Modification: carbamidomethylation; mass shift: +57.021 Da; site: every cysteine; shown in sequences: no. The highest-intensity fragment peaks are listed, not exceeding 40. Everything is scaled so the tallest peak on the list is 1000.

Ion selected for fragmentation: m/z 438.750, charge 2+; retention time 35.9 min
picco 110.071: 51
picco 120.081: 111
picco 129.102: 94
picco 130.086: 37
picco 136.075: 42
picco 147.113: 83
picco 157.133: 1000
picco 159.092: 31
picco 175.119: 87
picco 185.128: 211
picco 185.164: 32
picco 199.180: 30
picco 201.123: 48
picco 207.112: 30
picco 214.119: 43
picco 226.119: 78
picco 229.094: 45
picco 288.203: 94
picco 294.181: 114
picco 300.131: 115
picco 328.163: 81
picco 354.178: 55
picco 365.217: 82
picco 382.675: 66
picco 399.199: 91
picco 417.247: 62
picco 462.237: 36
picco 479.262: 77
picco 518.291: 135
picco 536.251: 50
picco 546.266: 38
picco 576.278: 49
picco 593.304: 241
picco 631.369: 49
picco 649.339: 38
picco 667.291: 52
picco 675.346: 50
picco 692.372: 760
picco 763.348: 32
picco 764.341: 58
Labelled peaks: y1 at 147.11; y2 at 294.18; y3 at 365.22; y4 at 479.26; y5 at 593.30; y6 at 692.37; b2 at 185.13; y1-H2O at 129.10; y1-NH3 at 130.09; y4-NH3 at 462.24; y5-NH3 at 576.28; y6-NH3 at 675.35; a2 at 157.13; internal VN at 214.12; internal NN at 229.09; internal NNA at 300.13; internal VNN at 328.16; internal VNNA at 399.20; imm(F) at 120.08
Interpretation: AIVNNAFK, confident
Protein match: Acyl-coenzyme A thioesterase 11 (ACOT11, Q8WXI4)
Residues: 286-293
Observed mass: 875.485 Da
Order taken from the database: A1-I2

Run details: The sample was obtained from Homo sapiens. The sample: material: retinal pigment epithelium, organelle-enriched fraction; clinical group: no AMD (Minnesota Grading System stage 1). The digestion used trypsin. Spectra from Orbitrap Fusion Lumos.